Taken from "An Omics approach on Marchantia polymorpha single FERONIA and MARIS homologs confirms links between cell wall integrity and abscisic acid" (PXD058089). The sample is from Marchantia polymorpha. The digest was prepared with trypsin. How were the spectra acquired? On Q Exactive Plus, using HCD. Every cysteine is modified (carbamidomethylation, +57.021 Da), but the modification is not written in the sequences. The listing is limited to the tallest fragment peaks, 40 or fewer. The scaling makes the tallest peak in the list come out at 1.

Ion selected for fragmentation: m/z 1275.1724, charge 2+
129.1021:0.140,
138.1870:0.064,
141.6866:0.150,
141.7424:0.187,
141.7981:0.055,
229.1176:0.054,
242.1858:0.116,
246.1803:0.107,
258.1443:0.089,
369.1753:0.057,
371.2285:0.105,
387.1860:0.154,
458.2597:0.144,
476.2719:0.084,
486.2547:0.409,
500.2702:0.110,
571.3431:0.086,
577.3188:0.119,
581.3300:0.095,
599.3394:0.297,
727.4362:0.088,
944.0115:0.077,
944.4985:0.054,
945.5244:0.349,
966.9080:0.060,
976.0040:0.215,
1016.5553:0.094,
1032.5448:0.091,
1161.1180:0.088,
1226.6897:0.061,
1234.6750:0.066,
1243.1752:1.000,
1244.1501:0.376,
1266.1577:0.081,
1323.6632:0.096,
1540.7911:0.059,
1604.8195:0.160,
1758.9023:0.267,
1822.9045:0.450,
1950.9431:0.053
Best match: VETGVIKPGM(ox)VVCFAPTGLTTEVK, 90%
Mods: oxidation on M10; Share of listed intensity explained: 81%; Precursor neutral mass: 2548.330 Da; Residues whose order the peaks leave open: V1-E2, T3-G4, P8-V12, C13-F14, P16-L19, T21-E22, V23-K24
Fragment matches: y1-18 at 129.1021; b2 at 229.1176; int IK at 242.1858; y2 at 246.1803; int TGV at 258.1443; b4-18 at 369.1753; int TGVI at 371.2285; b4 at 387.1860; y4-18 at 458.2597; y4 at 476.2719; b5 at 486.2547; a6 at 571.3431; y5 at 577.3188; b6-18 at 581.3300; b6 at 599.3394; b7 at 727.4362; y18-64^2 at 944.0115; y9 at 945.5244; y18^2 at 976.0040; y10 at 1016.5553; y19^2 at 1032.5448; y22^2 at 1161.1180; b12 at 1226.6897; prec-64^2 at 1243.1752; prec-18^2 at 1266.1577; y12 at 1323.6632; b15 at 1604.8195; y17-64 at 1758.9023; y17 at 1822.9045